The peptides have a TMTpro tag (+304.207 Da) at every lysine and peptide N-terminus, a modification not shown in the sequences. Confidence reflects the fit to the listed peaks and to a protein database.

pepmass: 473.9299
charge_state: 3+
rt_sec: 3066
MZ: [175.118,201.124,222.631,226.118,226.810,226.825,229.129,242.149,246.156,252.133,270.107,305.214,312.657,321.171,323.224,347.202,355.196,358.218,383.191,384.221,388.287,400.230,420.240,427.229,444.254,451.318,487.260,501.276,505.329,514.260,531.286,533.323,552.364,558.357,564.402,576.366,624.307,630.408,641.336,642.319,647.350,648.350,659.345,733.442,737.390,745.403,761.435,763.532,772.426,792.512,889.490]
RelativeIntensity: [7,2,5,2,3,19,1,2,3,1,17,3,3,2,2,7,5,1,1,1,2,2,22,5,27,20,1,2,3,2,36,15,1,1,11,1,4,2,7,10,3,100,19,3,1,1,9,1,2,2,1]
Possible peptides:
#1 DIDIQSPTAR - 99%
Mods: only the fixed ones; Molecular formula: C54[13C]7H103N15[15N]2O21; Explained intensity: 72%; Bonds covered: 9 of 9; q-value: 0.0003; Observed mass: 1418.768 Da; Residues the ladder does not order: none
Peak labels: {"y1": 175.12, "y4(2+)": 222.63, "y2-NH3": 229.13, "internal IQ": 242.15, "y2": 246.16, "cleaved tag": 305.21, "y6-H2O(2+)": 321.17, "y3": 347.20, "b1": 420.24, "y4-NH3": 427.23, "y4": 444.25, "a2": 505.33, "y5-NH3": 514.26, "y5": 531.29, "b2": 533.32, "y6-H2O": 641.34, "y6-NH3": 642.32, "b3": 648.35, "y6": 659.35, "a4": 733.44, "b4": 761.44, "y7": 772.43, "b5": 889.49}

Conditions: The protease here was trypsin. Data were collected on Orbitrap Fusion Lumos.